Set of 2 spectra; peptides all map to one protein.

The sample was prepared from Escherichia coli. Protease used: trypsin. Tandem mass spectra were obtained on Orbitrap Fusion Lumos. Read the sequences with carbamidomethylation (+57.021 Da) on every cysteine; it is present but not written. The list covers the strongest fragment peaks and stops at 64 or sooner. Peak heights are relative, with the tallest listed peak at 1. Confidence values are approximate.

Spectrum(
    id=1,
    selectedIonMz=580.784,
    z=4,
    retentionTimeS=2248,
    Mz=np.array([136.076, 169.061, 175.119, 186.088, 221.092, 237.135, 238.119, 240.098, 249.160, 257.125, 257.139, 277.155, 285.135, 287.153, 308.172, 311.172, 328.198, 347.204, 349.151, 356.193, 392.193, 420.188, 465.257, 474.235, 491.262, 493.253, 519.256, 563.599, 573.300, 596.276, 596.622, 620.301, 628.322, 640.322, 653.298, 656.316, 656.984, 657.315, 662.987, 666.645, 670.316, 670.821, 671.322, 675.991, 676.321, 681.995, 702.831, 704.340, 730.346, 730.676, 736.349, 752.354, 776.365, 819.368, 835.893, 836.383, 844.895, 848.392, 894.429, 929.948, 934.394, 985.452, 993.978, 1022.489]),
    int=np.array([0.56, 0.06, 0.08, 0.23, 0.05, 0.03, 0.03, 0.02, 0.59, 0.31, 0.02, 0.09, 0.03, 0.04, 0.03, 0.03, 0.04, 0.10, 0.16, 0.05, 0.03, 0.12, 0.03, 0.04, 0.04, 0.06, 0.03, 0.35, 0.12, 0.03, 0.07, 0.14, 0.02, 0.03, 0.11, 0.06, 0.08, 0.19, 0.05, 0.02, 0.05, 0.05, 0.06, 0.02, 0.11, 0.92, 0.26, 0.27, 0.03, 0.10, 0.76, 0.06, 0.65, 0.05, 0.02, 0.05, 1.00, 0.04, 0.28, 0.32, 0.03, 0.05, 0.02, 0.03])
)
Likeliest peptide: IYGQAVHFVNTRDDMPEATR [almost certain]
Peaks accounted for: 175.12 -> y(1) | 347.20 -> y(3) | 573.30 -> y(5) | 287.15 -> y(5)++ | 704.34 -> y(6) | 819.37 -> y(7) | 934.39 -> y(8) | 596.28 -> y(10)++ | 653.30 -> y(11)++ | 702.83 -> y(12)++ | 776.37 -> y(13)++ | 844.90 -> y(14)++ | 563.60 -> y(14)+++ | 894.43 -> y(15)++ | 596.62 -> y(15)+++ | 929.95 -> y(16)++ | 620.30 -> y(16)+++ | 993.98 -> y(17)++ | 662.99 -> y(17)+++ | 1022.49 -> y(18)++ | 682.00 -> y(18)+++ | 736.35 -> y(19)+++ | 277.16 -> b(2) | 835.89 -> y(14)-H2O++ | 836.38 -> y(14)-NH3++ | 249.16 -> a(2) | 186.09 -> int GQ | 221.09 -> int YG | 237.14 -> int VH | 257.13 -> int GQA | 257.14 -> int HF-CO | 285.14 -> int HF | 308.17 -> int AVH | 349.15 -> int YGQ | 356.19 -> int GQAV | 420.19 -> int YGQA | 136.08 -> imm. Y

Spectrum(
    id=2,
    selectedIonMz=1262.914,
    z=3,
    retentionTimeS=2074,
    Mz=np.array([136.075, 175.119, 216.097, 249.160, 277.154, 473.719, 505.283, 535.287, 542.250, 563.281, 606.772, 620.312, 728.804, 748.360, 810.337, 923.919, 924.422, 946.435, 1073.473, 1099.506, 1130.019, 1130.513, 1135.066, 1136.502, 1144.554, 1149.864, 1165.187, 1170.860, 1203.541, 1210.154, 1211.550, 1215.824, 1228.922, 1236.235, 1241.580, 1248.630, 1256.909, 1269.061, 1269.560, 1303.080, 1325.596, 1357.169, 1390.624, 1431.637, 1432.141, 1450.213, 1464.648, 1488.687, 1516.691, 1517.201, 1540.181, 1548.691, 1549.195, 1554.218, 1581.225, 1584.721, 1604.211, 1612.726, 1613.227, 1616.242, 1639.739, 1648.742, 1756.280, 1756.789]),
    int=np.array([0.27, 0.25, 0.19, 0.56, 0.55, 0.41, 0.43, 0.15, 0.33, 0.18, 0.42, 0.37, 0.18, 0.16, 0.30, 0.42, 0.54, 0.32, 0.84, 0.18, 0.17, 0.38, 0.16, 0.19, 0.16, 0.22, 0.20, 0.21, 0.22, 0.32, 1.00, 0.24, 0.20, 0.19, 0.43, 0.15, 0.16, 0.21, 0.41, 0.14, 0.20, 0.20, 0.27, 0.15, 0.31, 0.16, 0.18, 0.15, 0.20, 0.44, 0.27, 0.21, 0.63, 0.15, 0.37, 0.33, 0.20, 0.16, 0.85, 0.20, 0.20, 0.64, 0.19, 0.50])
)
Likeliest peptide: YLSQAGAGLM(+15.99)ELDYLPSDKVYEDEHPNDDSSRR [almost certain]
Peaks accounted for: 175.12 -> y(1) | 505.28 -> y(4) | 946.44 -> y(8) | 473.72 -> y(8)++ | 542.25 -> y(9)++ | 606.77 -> y(10)++ | 728.80 -> y(12)++ | 810.34 -> y(13)++ | 923.92 -> y(15)++ | 1073.47 -> y(18)++ | 1130.02 -> y(19)++ | 1211.55 -> y(20)++ | 1269.06 -> y(21)++ | 1325.60 -> y(22)++ | 1548.69 -> y(26)++ | 1612.73 -> y(28)++ | 1170.86 -> y(31)+++ | 277.15 -> b(2) | 563.28 -> b(5) | 748.36 -> b(8) | 1516.69 -> y(26)-CH4SO++ | 1540.18 -> y(26)-NH3++ | 1604.21 -> y(28)-NH3++ | 1639.74 -> y(29)-NH3++ | 249.16 -> a(2) | 535.29 -> a(5) | 1241.58 -> parent-CH4SO+++ | 1256.91 -> parent-H2O+++ | 216.10 -> int SQ | 136.08 -> imm. Y | 924.42 -> y(15)++ iso1 | 1130.51 -> y(19)++ iso1 | 1269.56 -> y(21)++ iso1 | 1517.20 -> y(26)-CH4SO++ iso1 | 1549.20 -> y(26)++ iso1

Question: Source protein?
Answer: LPS-assembly protein LptD (lptD, Q8XA13).

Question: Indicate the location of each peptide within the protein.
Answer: YLSQAGAGLMELDYLPSDKVYEDEHPNDDSSRR (278-310), IYGQAVHFVNTRDDMPEATR (410-429).

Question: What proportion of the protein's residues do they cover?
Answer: Coverage: 53 of 784 residues, 7%.